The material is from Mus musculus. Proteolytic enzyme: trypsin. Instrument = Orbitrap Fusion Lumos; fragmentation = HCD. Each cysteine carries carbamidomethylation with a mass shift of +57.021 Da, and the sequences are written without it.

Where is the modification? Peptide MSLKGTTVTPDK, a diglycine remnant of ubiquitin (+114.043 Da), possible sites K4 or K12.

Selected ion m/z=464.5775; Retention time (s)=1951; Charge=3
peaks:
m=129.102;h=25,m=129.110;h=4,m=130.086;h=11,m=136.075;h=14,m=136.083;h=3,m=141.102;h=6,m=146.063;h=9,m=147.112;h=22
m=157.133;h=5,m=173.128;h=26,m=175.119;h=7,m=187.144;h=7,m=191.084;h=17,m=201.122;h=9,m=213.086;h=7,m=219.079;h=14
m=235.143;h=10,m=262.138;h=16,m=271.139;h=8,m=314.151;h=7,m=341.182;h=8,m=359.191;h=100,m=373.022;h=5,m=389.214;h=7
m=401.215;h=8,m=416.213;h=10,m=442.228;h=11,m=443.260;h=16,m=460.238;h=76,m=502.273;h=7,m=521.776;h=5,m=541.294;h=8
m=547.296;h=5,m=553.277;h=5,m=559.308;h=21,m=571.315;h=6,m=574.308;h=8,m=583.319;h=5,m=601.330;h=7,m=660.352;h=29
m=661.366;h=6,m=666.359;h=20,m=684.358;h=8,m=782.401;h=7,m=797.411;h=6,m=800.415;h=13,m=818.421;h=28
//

Ion(s) y(3) at 359.191, y(4) at 460.238 and y(6) at 660.352: match for K4, no match for K12. The site of modification is K4; the peptide is MSLK[GG]GTTVTPDK.

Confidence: 99%
Peak annotations:
- y(1)-H2O, 129.10
- y(1)-NH3, 130.09
- y(1), 147.11
- internal SL-CO, 173.13
- a(2), 191.08
- internal SL, 201.12
- internal PD, 213.09
- b(2), 219.08
- y(2), 262.14
- b(3)-H2O, 314.15
- y(3)-H2O, 341.18
- y(3), 359.19
- internal K[GG]GT, 401.22
- y(4)-H2O, 442.23
- internal SLK[GG], 443.26
- y(4), 460.24
- y(9)-H2O^2+, 521.78
- y(5)-H2O, 541.29
- y(5), 559.31
- y(6), 660.35
- y(8)-H2O, 800.42
- y(8), 818.42